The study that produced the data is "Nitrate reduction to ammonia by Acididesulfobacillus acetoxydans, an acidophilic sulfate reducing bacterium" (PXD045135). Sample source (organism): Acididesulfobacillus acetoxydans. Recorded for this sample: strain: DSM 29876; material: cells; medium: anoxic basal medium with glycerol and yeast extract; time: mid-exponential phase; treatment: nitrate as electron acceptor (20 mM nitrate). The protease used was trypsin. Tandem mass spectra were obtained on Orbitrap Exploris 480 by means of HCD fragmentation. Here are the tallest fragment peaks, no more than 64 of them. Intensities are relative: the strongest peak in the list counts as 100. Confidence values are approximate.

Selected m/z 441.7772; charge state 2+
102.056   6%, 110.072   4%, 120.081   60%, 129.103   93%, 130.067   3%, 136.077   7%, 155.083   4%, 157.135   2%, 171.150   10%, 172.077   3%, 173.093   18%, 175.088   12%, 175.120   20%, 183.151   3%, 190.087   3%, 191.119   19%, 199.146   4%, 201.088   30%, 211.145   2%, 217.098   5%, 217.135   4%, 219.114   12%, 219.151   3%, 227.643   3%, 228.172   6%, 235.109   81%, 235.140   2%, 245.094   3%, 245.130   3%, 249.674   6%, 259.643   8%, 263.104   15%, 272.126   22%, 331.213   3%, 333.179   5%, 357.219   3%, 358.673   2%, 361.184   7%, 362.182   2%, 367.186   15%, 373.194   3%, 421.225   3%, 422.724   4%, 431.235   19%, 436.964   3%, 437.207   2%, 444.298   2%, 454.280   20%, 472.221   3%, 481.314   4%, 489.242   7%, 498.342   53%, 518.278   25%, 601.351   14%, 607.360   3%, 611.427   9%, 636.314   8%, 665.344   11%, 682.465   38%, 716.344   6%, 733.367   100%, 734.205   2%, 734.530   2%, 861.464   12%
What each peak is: y1 +R 175.120; y4 +PLI 498.342; y4^2 249.674; y5 +L 611.427; y6 +A 682.465; b2 +AE 201.088; b3 +A 272.126; y4-NH3 481.314; a2 173.093; imm. E 102.056
Candidate sequences: {"AEALPLIR": "99%"}
Formula: C40H71N11O11
Theoretical neutral mass: 881.5335 Da
Precursor mass error: +7.2 ppm
Intensity explained: 24%
Backbone bonds with an ion: 4 of 7
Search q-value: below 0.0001
Protein: Threonylcarbamoyl-AMP synthase (DEACI_0371, A0A8S0WL05)
Position in protein: 74-81
Likely also present: DFVVKPFQADR/3 at m/z 441.24, with b2 263.104; y3 361.184; y4 489.242; y5 636.314; y6 733.367; y7 861.464